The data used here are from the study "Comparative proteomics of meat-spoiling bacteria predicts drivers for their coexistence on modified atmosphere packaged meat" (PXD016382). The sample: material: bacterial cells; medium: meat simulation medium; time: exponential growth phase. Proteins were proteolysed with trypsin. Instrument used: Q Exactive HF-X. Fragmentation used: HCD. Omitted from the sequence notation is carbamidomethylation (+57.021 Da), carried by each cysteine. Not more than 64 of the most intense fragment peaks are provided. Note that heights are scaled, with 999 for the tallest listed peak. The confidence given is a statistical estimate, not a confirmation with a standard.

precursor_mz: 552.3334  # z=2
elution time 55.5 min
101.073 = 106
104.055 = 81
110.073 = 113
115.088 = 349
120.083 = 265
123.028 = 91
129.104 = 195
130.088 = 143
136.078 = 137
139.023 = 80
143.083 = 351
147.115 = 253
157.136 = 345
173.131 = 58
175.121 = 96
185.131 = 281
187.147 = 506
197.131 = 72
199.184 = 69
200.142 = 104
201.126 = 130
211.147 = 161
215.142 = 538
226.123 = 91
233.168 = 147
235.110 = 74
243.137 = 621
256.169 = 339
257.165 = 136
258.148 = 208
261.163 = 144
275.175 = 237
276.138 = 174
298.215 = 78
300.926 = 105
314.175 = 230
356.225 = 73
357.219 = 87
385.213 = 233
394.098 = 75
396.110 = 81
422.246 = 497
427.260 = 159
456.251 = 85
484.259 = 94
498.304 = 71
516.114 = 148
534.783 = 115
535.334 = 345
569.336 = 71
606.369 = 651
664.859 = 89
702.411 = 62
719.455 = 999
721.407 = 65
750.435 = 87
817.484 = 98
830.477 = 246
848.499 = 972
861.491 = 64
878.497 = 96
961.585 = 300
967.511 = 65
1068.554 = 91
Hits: {"AAIELALFQK": 0.99}
Formula: C52H86N12O14 | Theoretical neutral mass: 1102.6386 Da | Error: +12.3 ppm | Bond coverage: 8 of 9 | Neutral mass: 1102.652 Da | Residues whose order the peaks leave open: none
Peak labels: 147.12 y1 +K, 275.18 y2 +Q, 422.25 y3 +F, 535.33 y4 +L, 606.37 y5 +A, 719.46 y6 +L, 848.50 y7 +E, 961.59 y8 +I, 143.08 b2 +AA, 256.17 b3 +I, 385.21 b4 +E, 498.30 b5 +L, 569.34 b6 +A, 129.10 y1-H2O, 130.09 y1-NH3, 257.17 y2-H2O, 258.15 y2-NH3, 115.09 a2, 357.22 a4, 157.14 internal-AI-CO, 185.13 internal-AI, 215.14 internal-IE-CO, 233.17 internal-LF-CO, 243.14 internal-IE, 261.16 internal-LF, 276.14 internal-FQ, 298.22 internal-LAL, 314.18 internal-AIE, 356.23 internal-IEL, 427.26 internal-AIEL, 101.07 imm Q, 120.08 imm F